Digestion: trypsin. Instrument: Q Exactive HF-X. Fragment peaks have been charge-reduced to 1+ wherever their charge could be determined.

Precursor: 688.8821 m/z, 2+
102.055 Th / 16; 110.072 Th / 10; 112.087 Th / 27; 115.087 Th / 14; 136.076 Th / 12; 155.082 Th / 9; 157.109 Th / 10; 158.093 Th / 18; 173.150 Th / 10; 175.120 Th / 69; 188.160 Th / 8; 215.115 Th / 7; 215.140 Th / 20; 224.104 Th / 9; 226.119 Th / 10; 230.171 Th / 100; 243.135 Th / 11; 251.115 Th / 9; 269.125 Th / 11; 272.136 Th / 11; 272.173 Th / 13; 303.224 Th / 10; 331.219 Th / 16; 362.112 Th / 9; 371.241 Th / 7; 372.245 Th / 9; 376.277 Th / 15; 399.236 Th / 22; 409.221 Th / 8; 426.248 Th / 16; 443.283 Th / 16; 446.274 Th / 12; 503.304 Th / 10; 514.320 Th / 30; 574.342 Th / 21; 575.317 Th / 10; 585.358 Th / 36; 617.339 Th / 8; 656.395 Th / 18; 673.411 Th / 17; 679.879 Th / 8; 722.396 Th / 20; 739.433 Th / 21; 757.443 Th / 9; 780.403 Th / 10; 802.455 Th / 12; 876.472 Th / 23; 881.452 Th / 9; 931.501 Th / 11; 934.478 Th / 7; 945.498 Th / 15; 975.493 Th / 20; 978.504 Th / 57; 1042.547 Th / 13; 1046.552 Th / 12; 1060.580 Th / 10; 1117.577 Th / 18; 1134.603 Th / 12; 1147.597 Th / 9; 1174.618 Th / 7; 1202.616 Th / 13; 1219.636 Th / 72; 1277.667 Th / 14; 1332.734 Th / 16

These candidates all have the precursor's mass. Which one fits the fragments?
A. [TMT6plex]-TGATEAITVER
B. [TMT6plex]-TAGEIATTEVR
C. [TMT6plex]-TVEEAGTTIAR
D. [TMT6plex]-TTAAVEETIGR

Option D: [TMT6plex]-TTAAVEETIGR. In terms of matched b and y ions, the counts are 4 for A, 4 for B, 3 for C and 11 for D.

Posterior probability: 0.99
Fragment matches:
  230.171 intact tag
  175.120 y1
  112.087 Imm-R-NH3
  574.342 b4
  158.093 y1-NH3
  673.411 b5
  331.219 b1
  102.055 Imm-E
  945.498 y9
  1046.552 y10
  802.455 b6
  446.274 y4
  931.501 b7
  303.224 a1
  575.317 y5
  157.109 y1-H2O
  503.304 b3
  679.879 parent-H2O 2+
  215.115 y2-NH3